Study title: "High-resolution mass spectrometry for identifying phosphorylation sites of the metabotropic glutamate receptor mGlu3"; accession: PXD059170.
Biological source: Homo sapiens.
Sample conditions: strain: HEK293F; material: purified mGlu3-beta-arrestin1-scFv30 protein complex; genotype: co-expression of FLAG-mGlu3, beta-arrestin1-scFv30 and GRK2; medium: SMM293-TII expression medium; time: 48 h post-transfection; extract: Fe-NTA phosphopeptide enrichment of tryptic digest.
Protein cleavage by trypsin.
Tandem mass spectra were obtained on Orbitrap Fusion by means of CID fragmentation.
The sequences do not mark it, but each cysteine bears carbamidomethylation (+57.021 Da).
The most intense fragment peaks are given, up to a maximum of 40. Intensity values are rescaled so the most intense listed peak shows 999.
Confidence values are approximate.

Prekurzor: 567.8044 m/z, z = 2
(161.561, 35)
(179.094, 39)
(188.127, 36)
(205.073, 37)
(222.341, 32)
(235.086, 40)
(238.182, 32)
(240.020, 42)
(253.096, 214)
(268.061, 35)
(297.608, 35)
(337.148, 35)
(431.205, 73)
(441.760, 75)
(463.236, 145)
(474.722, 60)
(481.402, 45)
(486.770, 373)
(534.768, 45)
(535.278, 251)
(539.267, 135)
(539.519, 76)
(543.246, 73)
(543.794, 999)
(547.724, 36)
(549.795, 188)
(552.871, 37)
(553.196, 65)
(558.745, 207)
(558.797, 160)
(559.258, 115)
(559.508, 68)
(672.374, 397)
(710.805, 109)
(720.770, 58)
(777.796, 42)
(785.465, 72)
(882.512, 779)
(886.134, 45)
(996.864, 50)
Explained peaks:
672.374: y6
785.465: y7
882.512: y8
441.760: y8++
253.096: b2
463.236: b4
235.086: b2-H2O
558.797: p-H2O++
Interpretation: [+27.9949]-SHPLPETAVR (30%); alternatively none of these (70%)